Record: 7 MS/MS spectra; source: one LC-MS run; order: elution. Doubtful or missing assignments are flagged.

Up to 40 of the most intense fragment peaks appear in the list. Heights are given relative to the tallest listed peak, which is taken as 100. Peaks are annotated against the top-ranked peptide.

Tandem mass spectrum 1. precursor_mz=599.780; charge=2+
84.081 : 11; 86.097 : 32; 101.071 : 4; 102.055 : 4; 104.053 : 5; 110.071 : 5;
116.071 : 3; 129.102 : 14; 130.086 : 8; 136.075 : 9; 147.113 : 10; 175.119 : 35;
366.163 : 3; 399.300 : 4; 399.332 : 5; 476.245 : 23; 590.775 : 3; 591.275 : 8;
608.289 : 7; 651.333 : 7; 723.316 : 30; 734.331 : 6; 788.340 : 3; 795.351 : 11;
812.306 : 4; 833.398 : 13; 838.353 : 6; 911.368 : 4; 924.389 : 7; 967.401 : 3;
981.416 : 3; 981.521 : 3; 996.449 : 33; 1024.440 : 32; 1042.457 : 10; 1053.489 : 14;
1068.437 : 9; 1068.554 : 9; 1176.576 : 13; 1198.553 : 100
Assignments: 175.119: y1; 476.245: y4; 591.275: y5; 833.398: y7; 366.163: b3; 608.289: b5; 723.316: b6; 1024.440: b9; 967.401: y8-NH3; 1068.437: y9-NH3; 996.449: a9; 590.775: precursor-H2O 2+; 1198.553: precursor; 86.097: immonium L/I; 102.055: immonium E
Putative IDs:
1. ITELEDTAER with a sodium ion in place of a proton (+21.982 Da) (unlocalised) (outside chance)

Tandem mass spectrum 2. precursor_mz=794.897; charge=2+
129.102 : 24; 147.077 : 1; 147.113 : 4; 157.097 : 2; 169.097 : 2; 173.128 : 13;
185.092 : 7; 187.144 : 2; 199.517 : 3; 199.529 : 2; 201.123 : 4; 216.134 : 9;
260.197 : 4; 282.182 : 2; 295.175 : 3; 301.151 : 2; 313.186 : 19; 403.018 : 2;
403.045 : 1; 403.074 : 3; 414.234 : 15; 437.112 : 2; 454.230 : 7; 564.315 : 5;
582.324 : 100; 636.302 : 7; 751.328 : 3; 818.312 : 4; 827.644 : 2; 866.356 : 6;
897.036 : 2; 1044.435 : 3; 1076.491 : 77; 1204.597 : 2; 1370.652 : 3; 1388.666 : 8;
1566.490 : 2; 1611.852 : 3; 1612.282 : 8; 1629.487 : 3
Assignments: 147.113: y1; 260.197: y2; 636.302: y5; 751.328: y6; 866.356: y7; 1076.491: y9; 1204.597: y10; 1388.666: y12; 201.123: b2; 129.102: y1-H2O; 1370.652: y12-H2O; 173.128: a2; 295.175: internal-PSK-H2O; 313.186: internal-PSK
Putative IDs:
1. SLPSKPLDDC(+57.02)SELK (secure)

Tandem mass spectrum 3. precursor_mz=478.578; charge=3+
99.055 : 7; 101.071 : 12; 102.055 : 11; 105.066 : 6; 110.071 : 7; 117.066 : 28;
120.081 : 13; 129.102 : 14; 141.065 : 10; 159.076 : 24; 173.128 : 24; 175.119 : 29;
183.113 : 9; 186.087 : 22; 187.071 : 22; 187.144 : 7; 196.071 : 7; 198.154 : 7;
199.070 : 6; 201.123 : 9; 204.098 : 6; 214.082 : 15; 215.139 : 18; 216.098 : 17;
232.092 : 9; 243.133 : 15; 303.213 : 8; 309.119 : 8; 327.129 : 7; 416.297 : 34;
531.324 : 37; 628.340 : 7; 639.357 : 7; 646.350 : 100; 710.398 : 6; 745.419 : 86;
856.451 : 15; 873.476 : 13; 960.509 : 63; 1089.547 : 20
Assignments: 175.119: y1; 303.213: y2; 416.297: y3; 531.324: y4; 646.350: y5; 745.419: y6; 873.476: y7; 960.509: y8; 1089.547: y9; 232.092: b2; 628.340: y5-H2O; 856.451: y7-NH3; 214.082: b2-H2O; 117.066: a1; 204.098: a2; 173.128: internal-SL-CO; 183.113: internal-SL-H2O; 201.123: internal-SL; 215.139: internal-LE-CO; 216.098: internal-SQ; 243.133: internal-LE; 101.071: immonium Q; 102.055: immonium E
Putative IDs:
1. (+57.02)-SSLESQVDDLKR (favoured)

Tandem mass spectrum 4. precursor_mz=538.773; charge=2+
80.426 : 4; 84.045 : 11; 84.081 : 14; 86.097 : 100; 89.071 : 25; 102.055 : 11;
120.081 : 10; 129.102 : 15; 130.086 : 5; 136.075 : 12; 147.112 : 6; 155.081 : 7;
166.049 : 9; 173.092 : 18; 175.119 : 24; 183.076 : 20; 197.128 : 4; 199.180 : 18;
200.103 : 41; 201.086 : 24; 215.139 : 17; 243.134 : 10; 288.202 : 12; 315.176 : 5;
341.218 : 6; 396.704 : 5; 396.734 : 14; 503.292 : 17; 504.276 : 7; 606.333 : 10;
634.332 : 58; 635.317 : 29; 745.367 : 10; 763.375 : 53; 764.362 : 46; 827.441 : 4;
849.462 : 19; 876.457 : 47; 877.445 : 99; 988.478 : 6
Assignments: 175.119: y1; 288.202: y2; 504.276: y4; 635.317: y5; 764.362: y6; 877.445: y7; 200.103: b2; 988.478: y8-NH3; 183.076: b2-NH3; 215.139: internal-LE-CO; 243.134: internal-LE; 84.045: immonium E-H2O; 86.097: immonium L/I; 102.055: immonium E
Putative IDs:
1. AQLEMSQ(+0.98)IR (outside chance)
2. AQ(+0.98)LEMSQIR (outside chance)
Localization is not certain.

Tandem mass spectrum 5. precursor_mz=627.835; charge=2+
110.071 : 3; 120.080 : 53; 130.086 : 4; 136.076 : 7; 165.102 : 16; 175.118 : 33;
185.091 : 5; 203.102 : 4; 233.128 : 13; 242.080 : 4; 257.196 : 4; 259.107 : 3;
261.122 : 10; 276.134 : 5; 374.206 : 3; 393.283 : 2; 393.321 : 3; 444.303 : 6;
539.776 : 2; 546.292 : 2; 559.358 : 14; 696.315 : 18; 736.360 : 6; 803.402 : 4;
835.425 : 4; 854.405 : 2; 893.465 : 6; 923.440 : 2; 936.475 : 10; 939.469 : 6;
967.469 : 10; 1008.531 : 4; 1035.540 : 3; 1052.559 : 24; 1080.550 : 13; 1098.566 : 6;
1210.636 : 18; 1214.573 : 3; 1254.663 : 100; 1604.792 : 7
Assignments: 175.118: y1; 559.358: y5; 1052.559: y10; 203.102: b2; 696.315: b7; 967.469: b10; 1080.550: b11; 736.360: y7-NH3; 835.425: y8-NH3; 936.475: y9-NH3; 1035.540: y10-NH3; 185.091: b2-H2O; 939.469: a10; 1254.663: precursor
Putative IDs:
1. TTVTVGDVTAIR, carrying a sodium ion in place of a proton (+21.982 Da) at an undetermined site (outside chance)

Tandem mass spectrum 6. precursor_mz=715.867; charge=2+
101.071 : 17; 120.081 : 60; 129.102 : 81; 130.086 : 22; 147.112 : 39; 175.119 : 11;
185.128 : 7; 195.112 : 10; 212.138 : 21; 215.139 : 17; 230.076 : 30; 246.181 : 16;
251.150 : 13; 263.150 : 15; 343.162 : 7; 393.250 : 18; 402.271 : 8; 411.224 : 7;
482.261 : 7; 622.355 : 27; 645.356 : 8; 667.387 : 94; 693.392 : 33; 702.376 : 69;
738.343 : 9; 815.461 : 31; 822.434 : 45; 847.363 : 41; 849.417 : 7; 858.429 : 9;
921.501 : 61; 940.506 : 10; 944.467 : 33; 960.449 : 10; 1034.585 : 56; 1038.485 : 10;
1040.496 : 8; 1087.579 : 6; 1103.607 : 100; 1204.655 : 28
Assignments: 147.112: y1; 246.181: y2; 393.250: y3; 622.355: y5; 693.392: y6; 822.434: y7; 921.501: y8; 1034.585: y9; 738.343: b6; 1038.485: b9; 129.102: y1-H2O; 130.086: y1-NH3; 1103.607: y10-H3PO4; 1204.655: y11-H3PO4; 212.138: b2-H2O; 940.506: b9-H3PO4; 1087.579: b10-H3PO4; 101.071: immonium Q; 120.081: immonium F
Putative IDs:
1. KTS(+79.97)LVEATQFVK (probable)
2. KT(+79.97)SLVEATQFVK (outside chance)
Localization is not certain.

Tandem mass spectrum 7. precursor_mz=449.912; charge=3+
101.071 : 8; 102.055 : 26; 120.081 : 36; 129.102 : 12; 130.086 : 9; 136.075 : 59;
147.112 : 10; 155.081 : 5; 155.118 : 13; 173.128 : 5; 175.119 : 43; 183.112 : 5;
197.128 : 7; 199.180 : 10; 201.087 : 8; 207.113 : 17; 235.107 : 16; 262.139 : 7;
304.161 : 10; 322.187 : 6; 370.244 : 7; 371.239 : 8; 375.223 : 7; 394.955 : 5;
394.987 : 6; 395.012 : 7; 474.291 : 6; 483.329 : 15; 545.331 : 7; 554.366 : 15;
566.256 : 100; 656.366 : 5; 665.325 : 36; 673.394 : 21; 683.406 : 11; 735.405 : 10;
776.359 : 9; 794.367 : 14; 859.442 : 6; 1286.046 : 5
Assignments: nothing assigned
Putative IDs: unidentified

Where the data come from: The material is from Schistosoma mansoni. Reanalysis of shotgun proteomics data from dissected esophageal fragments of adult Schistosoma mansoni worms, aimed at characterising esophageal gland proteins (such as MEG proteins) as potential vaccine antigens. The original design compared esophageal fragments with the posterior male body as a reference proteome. Recorded for this sample: material: esophageal fragment of adult worm; time: adult, 45 days after mouse infection. The digest was prepared with trypsin. The mass spectrometer was Q Exactive HF.